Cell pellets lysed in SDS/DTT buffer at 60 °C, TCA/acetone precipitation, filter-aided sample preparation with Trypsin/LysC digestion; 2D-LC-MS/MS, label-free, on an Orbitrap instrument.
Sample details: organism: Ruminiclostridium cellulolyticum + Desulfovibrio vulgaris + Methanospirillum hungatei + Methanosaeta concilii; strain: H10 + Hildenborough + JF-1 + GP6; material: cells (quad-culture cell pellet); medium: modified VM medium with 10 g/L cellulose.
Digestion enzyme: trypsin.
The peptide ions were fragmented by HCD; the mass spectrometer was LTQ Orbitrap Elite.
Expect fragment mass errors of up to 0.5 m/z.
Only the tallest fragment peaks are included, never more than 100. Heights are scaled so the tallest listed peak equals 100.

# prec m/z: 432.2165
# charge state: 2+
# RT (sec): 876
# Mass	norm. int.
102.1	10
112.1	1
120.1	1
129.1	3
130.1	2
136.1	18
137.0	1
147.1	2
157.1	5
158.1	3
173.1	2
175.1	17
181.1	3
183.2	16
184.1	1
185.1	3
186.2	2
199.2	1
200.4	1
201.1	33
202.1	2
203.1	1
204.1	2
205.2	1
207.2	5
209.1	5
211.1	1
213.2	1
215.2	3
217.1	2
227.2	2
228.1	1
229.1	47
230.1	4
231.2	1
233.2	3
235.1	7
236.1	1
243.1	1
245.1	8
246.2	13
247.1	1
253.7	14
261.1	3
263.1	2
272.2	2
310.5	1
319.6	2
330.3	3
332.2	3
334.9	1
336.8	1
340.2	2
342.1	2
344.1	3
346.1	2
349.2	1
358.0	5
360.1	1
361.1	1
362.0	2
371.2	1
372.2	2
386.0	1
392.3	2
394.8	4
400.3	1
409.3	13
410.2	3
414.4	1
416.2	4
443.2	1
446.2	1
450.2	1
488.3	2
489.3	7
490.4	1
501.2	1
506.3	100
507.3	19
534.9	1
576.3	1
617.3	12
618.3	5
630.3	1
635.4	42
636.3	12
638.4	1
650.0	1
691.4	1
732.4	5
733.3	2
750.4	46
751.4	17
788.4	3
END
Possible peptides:
1) LDEPYAR 99%
Mods: none; Molecular formula: C38H58N10O13; Theoretical neutral mass: 862.4185 Da; Precursor mass error: -0.0 ppm; Intensity explained: 71%; Bond coverage: 6 of 6; Protein match: Signal peptidase I (Ccel_0715, B8I7T7); Protein's organism: Ruminiclostridium cellulolyticum; Measured neutral mass: 862.418 Da
Peaks accounted for:
136.1	imm Y
157.1	y1-H2O
175.1	y1
201.1	a2
229.1	b2
246.2	y2
253.7	y4²⁺
330.3	a3
392.3	y3-NH3
409.3	y3
410.2	y3 isotope
489.3	y4-NH3
490.4	y4-NH3 isotope
506.3	y4
507.3	y4 isotope
617.3	y5-H2O
635.4	y5
636.3	y5 isotope
732.4	y6-H2O
750.4	y6
751.4	y6 isotope